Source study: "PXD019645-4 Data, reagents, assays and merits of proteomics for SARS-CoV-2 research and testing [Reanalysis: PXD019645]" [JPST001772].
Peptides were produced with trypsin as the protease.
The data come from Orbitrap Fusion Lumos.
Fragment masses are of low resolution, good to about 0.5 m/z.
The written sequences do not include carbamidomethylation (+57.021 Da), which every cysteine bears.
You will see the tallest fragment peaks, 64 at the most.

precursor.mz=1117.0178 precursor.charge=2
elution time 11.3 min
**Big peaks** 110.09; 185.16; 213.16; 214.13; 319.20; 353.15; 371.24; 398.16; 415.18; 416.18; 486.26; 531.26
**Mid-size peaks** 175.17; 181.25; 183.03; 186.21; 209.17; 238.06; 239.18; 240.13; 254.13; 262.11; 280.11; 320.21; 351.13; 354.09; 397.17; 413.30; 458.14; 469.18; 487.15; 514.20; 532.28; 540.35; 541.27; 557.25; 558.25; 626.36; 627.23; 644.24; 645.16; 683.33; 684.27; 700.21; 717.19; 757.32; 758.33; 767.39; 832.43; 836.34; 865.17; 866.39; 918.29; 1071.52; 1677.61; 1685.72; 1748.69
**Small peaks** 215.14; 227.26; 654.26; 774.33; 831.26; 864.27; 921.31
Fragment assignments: y1 = 175.17, y2 = 262.11, y3 = 319.20, y5 = 531.26, y6 = 644.24, y7 = 757.32, y10 = 1071.52, b3 = 415.18, b4 = 486.26, b5 = 557.25, b6 = 717.19, b7 = 864.27, b8 = 921.31, y5-17 = 514.20, y6-18 = 626.36, y6-17 = 627.23, b3-18 = 397.17, b3-17 = 398.16, b4-17 = 469.18, b5-17 = 540.35, b6-17 = 700.21, b15-17 = 1685.72, a4 = 458.14, a7 = 836.34, Imm-H = 110.09, b4 isotope = 487.15, y5 isotope = 532.28, b5 isotope = 558.25, y6 isotope = 645.16, y7 isotope = 758.33
First choice: YNHAACFGLQPGCLLPDGSR (prob. 0.99)
Error: +0.3 ppm
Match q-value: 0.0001
Stretches of unproven order: Y1-H3, L9-Q10, P11-C13, P16-D17